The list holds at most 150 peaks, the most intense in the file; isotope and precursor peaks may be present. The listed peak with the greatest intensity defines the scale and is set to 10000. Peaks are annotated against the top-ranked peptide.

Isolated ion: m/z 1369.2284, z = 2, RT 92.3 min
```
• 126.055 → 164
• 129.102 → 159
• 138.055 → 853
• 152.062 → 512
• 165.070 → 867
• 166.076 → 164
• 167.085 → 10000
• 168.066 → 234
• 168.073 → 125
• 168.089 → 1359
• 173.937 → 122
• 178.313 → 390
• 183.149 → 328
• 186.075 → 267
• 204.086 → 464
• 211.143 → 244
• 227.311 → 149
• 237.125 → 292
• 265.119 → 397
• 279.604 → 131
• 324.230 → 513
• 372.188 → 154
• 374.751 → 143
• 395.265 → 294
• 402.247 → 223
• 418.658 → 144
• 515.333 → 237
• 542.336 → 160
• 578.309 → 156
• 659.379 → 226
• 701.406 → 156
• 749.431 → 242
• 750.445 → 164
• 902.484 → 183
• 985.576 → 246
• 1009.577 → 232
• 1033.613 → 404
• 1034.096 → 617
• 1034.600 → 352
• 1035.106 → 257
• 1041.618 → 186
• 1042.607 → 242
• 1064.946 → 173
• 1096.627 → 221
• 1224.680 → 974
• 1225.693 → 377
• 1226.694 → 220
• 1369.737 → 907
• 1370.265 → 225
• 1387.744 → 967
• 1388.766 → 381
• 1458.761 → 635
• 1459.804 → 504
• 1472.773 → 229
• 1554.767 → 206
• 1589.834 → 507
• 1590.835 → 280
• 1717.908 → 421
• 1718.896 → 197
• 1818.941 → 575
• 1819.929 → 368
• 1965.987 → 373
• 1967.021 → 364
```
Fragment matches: y4 (402.247), y5 (515.333), y7 (749.431), y9 (1009.577), y10 (1096.627), y12 (1224.680), y13 (1387.744), y14 (1458.761), y15 (1589.834), y16 (1717.908), y17 (1818.941), y18 (1965.987), b2 (265.119), a2 (237.125), int IPI (324.230), int PILA (395.265), int PILAF (542.336), y12 isotope (1225.693), y12 2nd isotope (1226.694), y15 isotope (1590.835)
Proposed sequence: TYIPILAFTQMAYGASFLSFLGGIR
Certainty: 98%
Mods: none | Molecular formula: C131H197N29O33S | Calculated monoisotopic mass: 2736.4349 Da | Precursor error: +2.7 ppm | Backbone bonds with an ion: 13 of 24 | Protein: Transmembrane protein 69 (TMEM69, Q5SWH9)

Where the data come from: The origin of the sample is Homo sapiens. Click to biotin-azide, streptavidin enrichment, on-bead trypsin digestion, TMT10 labeling, high-pH fractionation, nanoLC on Orbitrap Fusion Lumos with MS3 quantification. Protease for the digest: trypsin. Spectra from Orbitrap Fusion Lumos, fragmentation method HCD.